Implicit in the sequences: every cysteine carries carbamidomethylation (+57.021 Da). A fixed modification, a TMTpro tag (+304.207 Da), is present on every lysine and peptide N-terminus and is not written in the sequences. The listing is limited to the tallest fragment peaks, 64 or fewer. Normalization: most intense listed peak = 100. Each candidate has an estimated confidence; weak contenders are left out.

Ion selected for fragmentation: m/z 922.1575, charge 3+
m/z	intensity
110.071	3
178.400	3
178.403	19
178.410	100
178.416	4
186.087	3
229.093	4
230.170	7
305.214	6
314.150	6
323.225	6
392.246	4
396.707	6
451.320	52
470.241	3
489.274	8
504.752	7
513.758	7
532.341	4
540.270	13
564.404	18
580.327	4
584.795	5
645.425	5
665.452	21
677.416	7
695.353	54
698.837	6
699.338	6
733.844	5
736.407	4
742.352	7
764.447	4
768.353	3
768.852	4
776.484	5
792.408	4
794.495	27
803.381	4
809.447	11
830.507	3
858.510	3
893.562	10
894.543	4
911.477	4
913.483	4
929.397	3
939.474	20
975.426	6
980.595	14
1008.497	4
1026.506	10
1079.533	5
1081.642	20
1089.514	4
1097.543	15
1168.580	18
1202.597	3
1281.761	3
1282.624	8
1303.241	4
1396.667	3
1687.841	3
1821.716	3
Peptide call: SSTDPFSAANNSSITSVETLK
Est. probability: 0.99
Could also be: none close
Modified residues: only the fixed ones
Elemental formula: C106[13C]14H196N26[15N]4O43
Calculated mass: 2763.4424 Da
Mass error: +3.0 ppm
Share of listed intensity explained: 52%
Protein: Epidermal growth factor receptor substrate 15 (EPS15, P42566)
Residues whose order the peaks leave open: S2-T3, S13-I14
Interpreted peaks: 186.09 [internal-AN], 229.09 [internal-NN], 305.21 [whole tag], 392.25 [b_1], 451.32 [y_1], 564.40 [y_2], 580.33 [b_3], 665.45 [y_3], 695.35 [b_4], 776.48 [y_4-18], 792.41 [b_5], 794.50 [y_4], 893.56 [y_5], 911.48 [a_6], 939.47 [b_6], 980.60 [y_6], 1008.50 [b_7-18], 1026.51 [b_7], 1079.53 [b_8-18], 1081.64 [y_7], 1097.54 [b_8], 1168.58 [b_9], 1281.76 [y_9], 1282.62 [b_10], 1396.67 [b_11]

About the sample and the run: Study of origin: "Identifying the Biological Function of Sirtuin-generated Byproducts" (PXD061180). The biological source of the sample is Homo sapiens. Experimental condition: strain: HCT116; material: cell lysate; extract: soluble fraction after 48-58 °C heat gradient; multiplexed treatments: water control, O-acetyl-ADP-ribose, ADP-ribose, nicotinamide, NAD, AMP (1 mM each). Enzyme: trypsin. Data were collected with HCD fragmentation on Orbitrap Fusion Lumos.